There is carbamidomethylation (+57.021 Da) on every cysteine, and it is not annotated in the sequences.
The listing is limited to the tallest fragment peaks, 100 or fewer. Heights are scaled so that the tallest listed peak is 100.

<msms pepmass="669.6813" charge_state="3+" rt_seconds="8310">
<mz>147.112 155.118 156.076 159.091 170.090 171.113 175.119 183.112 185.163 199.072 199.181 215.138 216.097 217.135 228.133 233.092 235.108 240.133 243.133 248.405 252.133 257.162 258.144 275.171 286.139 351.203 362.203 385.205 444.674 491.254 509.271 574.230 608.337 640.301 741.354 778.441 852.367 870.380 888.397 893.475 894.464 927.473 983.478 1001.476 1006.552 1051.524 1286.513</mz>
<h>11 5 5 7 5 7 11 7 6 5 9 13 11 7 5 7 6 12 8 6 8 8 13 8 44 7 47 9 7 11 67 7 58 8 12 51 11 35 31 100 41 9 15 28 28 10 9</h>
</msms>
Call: LGGTVDDTELIDGLVFSQK
P(correct): 99%
Modified residues: none; Calculated monoisotopic mass: 2006.0208 Da; Precursor error: +0.6 ppm; Bonds covered: 11 of 18; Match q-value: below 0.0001; From protein: T-complex protein 1 subunit delta (MEDL_32612, A0A8S3SBG8); Residues: 206-224; Residues the ladder does not order: L1-G2, T4-E9, G13-L14
Fragment annotation: 147.112 -> y1, 171.113 -> b2, 215.138 -> int(EL-CO), 216.097 -> int(SQ), 228.133 -> b3, 235.108 -> int(FS), 243.133 -> int(EL), 257.162 -> y2-H2O, 258.144 -> y2-NH3, 275.171 -> y2, 286.139 -> int(IDG), 362.203 -> y3, 385.205 -> int(DGLV), 491.254 -> y4-H2O, 509.271 -> y4, 608.337 -> y5, 778.441 -> y7, 870.380 -> b9-H2O, 888.397 -> b9, 893.475 -> y8, 1001.476 -> b10, 1006.552 -> y9

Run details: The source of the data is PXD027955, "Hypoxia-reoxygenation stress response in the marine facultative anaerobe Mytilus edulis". Organism: Mytilus edulis. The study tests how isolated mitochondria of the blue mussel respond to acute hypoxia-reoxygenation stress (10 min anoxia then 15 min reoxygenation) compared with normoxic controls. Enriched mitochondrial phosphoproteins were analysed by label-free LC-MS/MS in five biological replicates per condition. The sample: material: digestive gland mitochondria; extract: phosphoprotein enrichment; treatment: hypoxia-reoxygenation (10 min anoxia, 15 min reoxygenation). Digestion enzyme: trypsin. Run on Q Exactive.